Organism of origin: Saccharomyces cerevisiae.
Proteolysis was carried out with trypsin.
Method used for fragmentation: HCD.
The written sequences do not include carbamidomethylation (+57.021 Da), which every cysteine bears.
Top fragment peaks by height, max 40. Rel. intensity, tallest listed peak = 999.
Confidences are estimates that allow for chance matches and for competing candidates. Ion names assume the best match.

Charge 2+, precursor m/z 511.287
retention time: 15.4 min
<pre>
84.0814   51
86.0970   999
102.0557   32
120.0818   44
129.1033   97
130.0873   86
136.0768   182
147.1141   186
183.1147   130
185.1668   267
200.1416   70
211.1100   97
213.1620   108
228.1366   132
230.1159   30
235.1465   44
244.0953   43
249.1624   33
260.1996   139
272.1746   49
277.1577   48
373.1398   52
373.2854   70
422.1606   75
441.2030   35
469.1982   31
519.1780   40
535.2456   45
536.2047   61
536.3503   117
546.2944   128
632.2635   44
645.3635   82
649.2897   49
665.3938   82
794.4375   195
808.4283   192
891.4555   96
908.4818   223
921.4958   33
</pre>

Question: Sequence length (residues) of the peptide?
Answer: It has 8 residues.

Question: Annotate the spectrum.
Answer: 86.0970 [immonium L/I], 908.4818 [y(7)], 794.4375 [y(6)], 147.1141 [y(1)], 136.0768 [immonium Y], 260.1996 [y(2)], 228.1366 [b(2)], 536.3503 [y(4)], 129.1033 [y(1)-18], 211.1100 [b(2)-17], 891.4555 [y(7)-17], 130.0873 [y(1)-17], 665.3938 [y(5)], 422.1606 [EEY internal], 200.1416 [a(2)], 373.2854 [y(3)], 536.2047 [NEEY internal], 373.1398 [NEE internal], 84.0814 [immonium K-17], 649.2897 [b(5)], 277.1577 [YL internal], 535.2456 [EEYL internal], 632.2635 [b(5)-17], 244.0953 [NE internal], 249.1624 [YL-28 internal], 102.0557 [immonium E], 469.1982 [b(4)-17]

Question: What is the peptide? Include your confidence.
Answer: LNEEYLIK, 99%

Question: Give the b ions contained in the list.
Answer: b2 and b5.

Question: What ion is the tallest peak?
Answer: Peak at m/z 86.0970, assigned immonium L/I: the immonium ion of leucine or isoleucine.

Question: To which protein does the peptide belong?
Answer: Acetyl-CoA carboxylase (ACC1, Q00955), residues 2130 to 2137.

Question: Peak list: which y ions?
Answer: y1, y2, y3, y4, y5, y6 and y7.